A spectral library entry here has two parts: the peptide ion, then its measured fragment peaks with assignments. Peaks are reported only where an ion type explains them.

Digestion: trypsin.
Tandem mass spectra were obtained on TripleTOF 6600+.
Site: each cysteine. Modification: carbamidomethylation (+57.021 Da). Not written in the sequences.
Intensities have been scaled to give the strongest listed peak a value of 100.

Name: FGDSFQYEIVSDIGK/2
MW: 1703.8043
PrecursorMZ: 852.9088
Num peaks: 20
120.079 47 imm(F)
204.134 100 y2+
235.109 18 int. SF
317.220 54 y3+
320.123 38 b3+
389.140 41 b4-H2O+
407.156 18 b4+
432.247 45 y4+
519.277 53 y5+
618.348 30 y6+
664.272 24 b6-H2O+
682.285 41 b6+
731.424 88 y7+
845.352 20 b7+
860.461 90 y8+
974.404 22 b8+
1023.539 83 y9+
1134.585 35 y10-NH3+
1151.584 42 y10+
1298.655 30 y11+
Estimated confidence: almost certain, 99%